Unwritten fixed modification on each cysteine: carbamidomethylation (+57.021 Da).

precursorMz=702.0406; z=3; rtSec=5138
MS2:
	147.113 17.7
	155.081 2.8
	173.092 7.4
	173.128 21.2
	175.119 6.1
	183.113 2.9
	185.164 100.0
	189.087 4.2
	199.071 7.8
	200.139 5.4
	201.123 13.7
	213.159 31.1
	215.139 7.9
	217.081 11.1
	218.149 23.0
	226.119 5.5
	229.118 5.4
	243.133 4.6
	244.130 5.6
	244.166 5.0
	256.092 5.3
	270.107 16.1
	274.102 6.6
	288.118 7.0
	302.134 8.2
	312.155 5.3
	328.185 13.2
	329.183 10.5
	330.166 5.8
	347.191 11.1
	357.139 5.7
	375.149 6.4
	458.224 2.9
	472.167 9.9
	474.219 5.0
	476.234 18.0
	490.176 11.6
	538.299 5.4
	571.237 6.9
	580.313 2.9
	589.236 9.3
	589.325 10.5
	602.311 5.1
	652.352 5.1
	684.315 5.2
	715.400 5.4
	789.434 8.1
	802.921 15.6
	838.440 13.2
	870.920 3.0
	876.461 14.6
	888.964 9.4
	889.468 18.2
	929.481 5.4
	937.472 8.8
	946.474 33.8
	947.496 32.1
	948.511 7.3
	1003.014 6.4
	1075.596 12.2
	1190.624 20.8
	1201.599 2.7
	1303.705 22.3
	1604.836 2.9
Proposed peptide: VLDTASDVLDKASSLIEEAK
Chance of being right: 99%
Not ruled out: n/a
Theoretical neutral mass: 2103.0947 Da
Bonds covered: 15 of 19
Observed mass: 2103.100 Da
Residues the ladder does not order: S6-V8, S14-I16
Ion assignments: 147.113 is y1; 155.081 is int. TA-H2O; 173.092 is int. TA; 185.164 is a2; 189.087 is int. DT-CO; 199.071 is int. DT-H2O; 200.139 is y2-H2O; 201.123 is y2-NH3; 213.159 is b2; 215.139 is int. IE-CO; 217.081 is int. DT; 218.149 is y2; 229.118 is int. LD; 243.133 is int. IE; 244.130 is int. DK; 256.092 is int. ASD-H2O; 270.107 is int. DTA-H2O; 274.102 is int. ASD; 288.118 is int. DTA; 302.134 is int. SDV; 328.185 is b3; 329.183 is y3-H2O; 330.166 is y3-NH3; 347.191 is y3; 375.149 is int. DTAS; 458.224 is y4-H2O; 476.234 is y4; 538.299 is y10++; 652.352 is y12++; 684.315 is b7-H2O; 789.434 is y7; 802.921 is y15++; 838.440 is y16++; 876.461 is y8; 888.964 is y17++; 889.468 is y17++ isotope; 929.481 is y9-H2O; 937.472 is y18-H2O++; 946.474 is y18++; 947.496 is y9; 1003.014 is y19++; 1075.596 is y10; 1190.624 is y11; 1303.705 is y12; 1604.836 is y15

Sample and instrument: Sample origin: Homo sapiens. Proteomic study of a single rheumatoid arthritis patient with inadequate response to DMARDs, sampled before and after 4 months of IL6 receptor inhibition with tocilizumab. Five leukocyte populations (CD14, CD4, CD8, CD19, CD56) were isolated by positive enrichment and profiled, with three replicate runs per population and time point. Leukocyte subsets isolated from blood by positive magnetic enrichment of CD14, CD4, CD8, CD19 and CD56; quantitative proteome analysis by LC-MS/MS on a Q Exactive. The fragmentation method was HCD.